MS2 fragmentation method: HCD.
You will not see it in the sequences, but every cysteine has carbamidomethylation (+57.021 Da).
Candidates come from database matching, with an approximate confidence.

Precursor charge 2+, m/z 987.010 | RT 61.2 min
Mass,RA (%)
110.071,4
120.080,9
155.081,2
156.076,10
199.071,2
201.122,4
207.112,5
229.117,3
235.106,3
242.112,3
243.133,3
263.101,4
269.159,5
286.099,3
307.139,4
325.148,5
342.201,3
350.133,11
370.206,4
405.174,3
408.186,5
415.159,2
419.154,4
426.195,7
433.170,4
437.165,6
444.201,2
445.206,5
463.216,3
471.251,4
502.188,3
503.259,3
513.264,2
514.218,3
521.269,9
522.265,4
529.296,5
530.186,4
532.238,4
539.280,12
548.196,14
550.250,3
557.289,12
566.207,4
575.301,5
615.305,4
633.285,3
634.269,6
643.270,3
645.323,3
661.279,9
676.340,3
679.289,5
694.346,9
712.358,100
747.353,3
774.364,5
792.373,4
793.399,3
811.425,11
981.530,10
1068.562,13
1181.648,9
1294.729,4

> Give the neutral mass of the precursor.
The neutral mass is 1972.005 Da, from (m/z − 1.00728) × 2.

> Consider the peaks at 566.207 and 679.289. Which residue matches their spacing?
A residue mass of 113.084, that of leucine or isoleucine (L/I), matches the observed gap of 113.082.

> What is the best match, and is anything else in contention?
ESSFDIILSGLVPGSTTLH (confident, 99%)

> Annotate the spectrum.
mz,ion
156.076,y1+
269.159,y2+
370.206,y3+
471.251,y4+
615.305,y6+
712.358,y7+
811.425,y8+
981.530,y10+
1068.562,y11+
1181.648,y12+
1294.729,y13+
566.207,b5+
679.289,b6+
792.373,b7+
694.346,y7-H2O+
199.071,b2-H2O+
286.099,b3-H2O+
433.170,b4-H2O+
548.196,b5-H2O+
661.279,b6-H2O+
774.364,b7-H2O+
155.081,int PG
201.122,int LS
207.112,int SF-CO
229.117,int DI
235.106,int SF
242.112,int PGS
263.101,int FD
342.201,int DII
350.133,int SFD
437.165,int SSFD
463.216,int SFDI
557.289,int PGSTTL
110.071,imm. H
120.080,imm. F

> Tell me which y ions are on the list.
y1, y2, y3, y4, y6, y7, y8, y10, y11, y12 and y13.

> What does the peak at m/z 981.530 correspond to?
m/z 981.530 represents y10+, namely the last 10 residues (GLVPGSTTLH), charge 1+.

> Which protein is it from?
Anamorsin (CIAPIN1, Q6FI81), residues 57 to 75.

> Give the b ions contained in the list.
b5, b6 and b7.